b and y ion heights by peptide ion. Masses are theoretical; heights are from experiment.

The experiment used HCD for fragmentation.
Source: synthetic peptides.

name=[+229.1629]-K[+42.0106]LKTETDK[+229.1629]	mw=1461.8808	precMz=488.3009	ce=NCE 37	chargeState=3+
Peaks
- 592.350 | 100 <y3>
- 376.276 | 87 <y1>
- 321.231 | 52 <b3 2+>
- 491.303 | 40 <y2>
- 822.441 | 22 <y5>
- 721.393 | 20 <y4>
- 641.455 | 11 <b3>
- 371.755 | 5 <b4 2+>
- 436.276 | 3 <b5 2+>
- 296.679 | 2 <y3 2+>
- 400.276 | 2 <b1>
- 871.545 | 2 <b5>

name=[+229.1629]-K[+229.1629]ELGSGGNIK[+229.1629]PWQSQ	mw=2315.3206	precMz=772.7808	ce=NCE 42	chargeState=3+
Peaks
- 601.351 | 100 <b8 2+>
- 358.739 | 77 <b2 2+>
- 147.076 | 60 <y1>
- 1201.694 | 47 <b8>
- 716.471 | 34 <b2>
- 544.329 | 33 <b7 2+>
- 234.108 | 30 <y2>
- 487.308 | 27 <b5 2+>
- 836.522 | 25 <b10 2+>
- 657.893 | 23 <b9 2+>
- 443.792 | 21 <b4 2+>
- 415.281 | 17 <b3 2+>
- 515.818 | 17 <b6 2+>
- 645.299 | 16 <y5>
- 886.576 | 14 <b4>
- 829.555 | 13 <b3>
- 294.218 | 12 <b1 2+>
- 1002.557 | 12 <y6>
- 1314.778 | 12 <b9>
- 362.167 | 10 <y3>
- 1030.630 | 8 <b6>
- 1085.633 | 8 <b14 2+>
- 1087.651 | 8 <b7>
- 973.608 | 5 <b5>
- 548.246 | 4 <y4>

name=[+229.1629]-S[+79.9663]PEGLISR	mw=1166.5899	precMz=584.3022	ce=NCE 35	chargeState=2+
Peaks
- 771.436 | 100 <y7>
- 397.169 | 77 <b1>
- 175.119 | 44 <y1>
- 545.341 | 36 <y5>
- 793.369 | 16 <b5>
- 623.264 | 11 <b3>
- 262.151 | 10 <y2>
- 906.453 | 7 <b6>
- 375.235 | 6 <y3>
- 488.319 | 4 <y4>
- 674.383 | 3 <y6>

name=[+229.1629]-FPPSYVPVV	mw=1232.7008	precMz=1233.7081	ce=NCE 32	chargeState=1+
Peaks
- 821.440 | 100 <b5>
- 857.477 | 88 <y8>
- 920.508 | 87 <b6>
- 377.239 | 85 <b1>
- 658.376 | 25 <b4>
- 474.291 | 23 <b2>
- 314.207 | 14 <y3>
- 1116.629 | 6 <b8>
- 413.276 | 3 <y4>
- 1017.561 | 2 <b7>